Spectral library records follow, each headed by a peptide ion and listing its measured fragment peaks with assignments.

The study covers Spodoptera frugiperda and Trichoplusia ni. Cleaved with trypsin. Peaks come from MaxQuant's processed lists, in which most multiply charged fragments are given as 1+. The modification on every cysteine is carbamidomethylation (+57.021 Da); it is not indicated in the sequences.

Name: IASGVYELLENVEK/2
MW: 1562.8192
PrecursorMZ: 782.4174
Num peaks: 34
120.081 3
129.103 7 y_1-H2O
134.230 4
136.076 9 immonium Y
147.112 5 y_1
157.134 24 a_2
158.538 4
178.239 13
185.129 36 b_2
233.167 6
244.130 7 internal SGV
261.159 9
272.164 5 b_3
287.173 9
293.114 6 internal YE
311.173 6 b_4-H2O
315.168 16 internal ASGV
318.278 7
390.315 5
400.254 8 a_5
428.252 7 b_5
489.269 9 y_4
505.823 5
598.869 5
600.306 6 y_5-H2O
608.333 5
618.313 25 y_5
731.393 34 y_6
844.472 23 y_7
973.523 31 y_8
1136.589 100 y_9
1292.682 10 y_11
1379.705 57 y_12
1450.757 8 y_13
Match probability: 0.99